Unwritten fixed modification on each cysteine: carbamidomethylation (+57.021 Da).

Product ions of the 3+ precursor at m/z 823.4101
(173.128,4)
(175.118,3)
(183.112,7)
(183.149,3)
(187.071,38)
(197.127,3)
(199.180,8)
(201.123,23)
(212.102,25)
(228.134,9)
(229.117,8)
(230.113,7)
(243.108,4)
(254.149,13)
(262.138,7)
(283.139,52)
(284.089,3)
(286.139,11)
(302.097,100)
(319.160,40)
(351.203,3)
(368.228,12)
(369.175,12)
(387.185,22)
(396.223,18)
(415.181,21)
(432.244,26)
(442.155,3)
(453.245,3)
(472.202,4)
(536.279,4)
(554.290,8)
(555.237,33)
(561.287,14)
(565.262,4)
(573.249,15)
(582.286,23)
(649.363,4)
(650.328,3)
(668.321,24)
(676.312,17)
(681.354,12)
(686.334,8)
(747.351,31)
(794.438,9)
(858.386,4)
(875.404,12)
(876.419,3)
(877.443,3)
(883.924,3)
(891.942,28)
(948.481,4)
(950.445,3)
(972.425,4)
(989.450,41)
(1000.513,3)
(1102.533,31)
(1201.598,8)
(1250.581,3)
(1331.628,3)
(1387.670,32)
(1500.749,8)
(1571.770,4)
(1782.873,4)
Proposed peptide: DADIGTIPNAIGEVLNQADEIGDK (confidence 99%)
Modified residues: none
Intensity explained: 84%
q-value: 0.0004
Order not fixed by the main ion series: D1-A2, P8-A10, G12-E13, D23-K24
Explained peaks:
(173.128,4) ?
(175.118,3) ?
(183.112,7) ?
(183.149,3) ?
(187.071,38) b2
(197.127,3) ?
(199.180,8) ?
(201.123,23) int(DI-CO)
(212.102,25) int(PN)
(228.134,9) int(LN)
(229.117,8) int(DI)
(230.113,7) ?
(243.108,4) int(NQ)
(254.149,13) ?
(262.138,7) y2
(283.139,52) int(PNA)
(284.089,3) b3-H2O
(286.139,11) int(DIG)
(302.097,100) b3
(319.160,40) y3
(351.203,3) ?
(368.228,12) ?
(369.175,12) ?
(387.185,22) a4
(396.223,18) int(IPNA)
(415.181,21) b4
(432.244,26) y4
(442.155,3) ?
(453.245,3) int(PNAIG)
(472.202,4) b5
(536.279,4) ?
(554.290,8) ?
(555.237,33) b6-H2O
(561.287,14) y5
(565.262,4) ?
(573.249,15) b6
(582.286,23) int(PNAIGE)
(649.363,4) ?
(650.328,3) ?
(668.321,24) b7-H2O
(676.312,17) y6
(681.354,12) ?
(686.334,8) b7
(747.351,31) y7
(794.438,9) ?
(858.386,4) y8-NH3
(875.404,12) y8
(876.419,3) ?
(877.443,3) ?
(883.924,3) ?
(891.942,28) y17^2
(948.481,4) y18^2
(950.445,3) ?
(972.425,4) y9-NH3
(989.450,41) y9
(1000.513,3) ?
(1102.533,31) y10
(1201.598,8) y11
(1250.581,3) b13-NH3
(1331.628,3) ?
(1387.670,32) y13
(1500.749,8) y14
(1571.770,4) ?
(1782.873,4) y17

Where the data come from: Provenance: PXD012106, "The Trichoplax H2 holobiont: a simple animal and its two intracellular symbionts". Sample source (organism): Trichoplax sp. H2. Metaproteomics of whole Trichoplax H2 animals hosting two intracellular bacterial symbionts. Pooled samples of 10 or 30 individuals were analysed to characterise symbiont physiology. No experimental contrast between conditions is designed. Conditions of this sample: material: whole animals. Protease: trypsin. Fragmentation by HCD; spectra measured on Q Exactive.